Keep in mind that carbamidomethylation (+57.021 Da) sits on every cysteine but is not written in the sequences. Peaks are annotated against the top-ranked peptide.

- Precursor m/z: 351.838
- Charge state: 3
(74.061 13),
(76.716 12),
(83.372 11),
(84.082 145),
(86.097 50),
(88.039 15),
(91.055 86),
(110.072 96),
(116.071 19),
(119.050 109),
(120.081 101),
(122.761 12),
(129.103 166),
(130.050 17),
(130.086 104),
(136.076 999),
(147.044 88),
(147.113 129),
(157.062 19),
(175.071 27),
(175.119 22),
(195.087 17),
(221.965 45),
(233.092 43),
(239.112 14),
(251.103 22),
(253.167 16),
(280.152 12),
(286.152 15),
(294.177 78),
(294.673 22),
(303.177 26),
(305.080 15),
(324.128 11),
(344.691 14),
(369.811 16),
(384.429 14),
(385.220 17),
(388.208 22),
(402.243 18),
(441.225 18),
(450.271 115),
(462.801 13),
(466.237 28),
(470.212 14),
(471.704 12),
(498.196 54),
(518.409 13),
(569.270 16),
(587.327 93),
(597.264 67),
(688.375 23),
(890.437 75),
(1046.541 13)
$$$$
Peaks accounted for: y(1) +K at 147.11 | y(1)(2+) at 74.06 | y(2) +F at 294.18 | y(4) +GV at 450.27 | y(5) +H at 587.33 | y(6) +T at 688.38 | y(6)(2+) at 344.69 | y(7)(2+) +S at 388.21 | y(8) +D at 890.44 | y(1)-H2O at 129.10 | y(1)-NH3 at 130.09 | a(2) at 251.10 | internal HG at 195.09 | internal TH at 239.11 | internal HGVF at 441.23 | immonium K-NH3 at 84.08 | immonium D at 88.04 | immonium H at 110.07 | immonium F at 120.08 | immonium Y at 136.08
Match: YDSTHGVFK (prob. 99%)
Mods: none
Backbone bonds with an ion: 7 of 8
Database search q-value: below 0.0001
Residues the ladder does not order: G6-V7

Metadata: The origin of the sample is Verticillium dahliae JR2. Recorded for this sample: strain: JR2; material: mycelium; medium: potato dextrose medium; time: 72 h growth; extract: GFP-Trap affinity pull-down. Enzyme used for proteolysis: trypsin. Spectra were acquired on Q Exactive HF. The software merged each recognised isotope cluster into one peak at charge 1.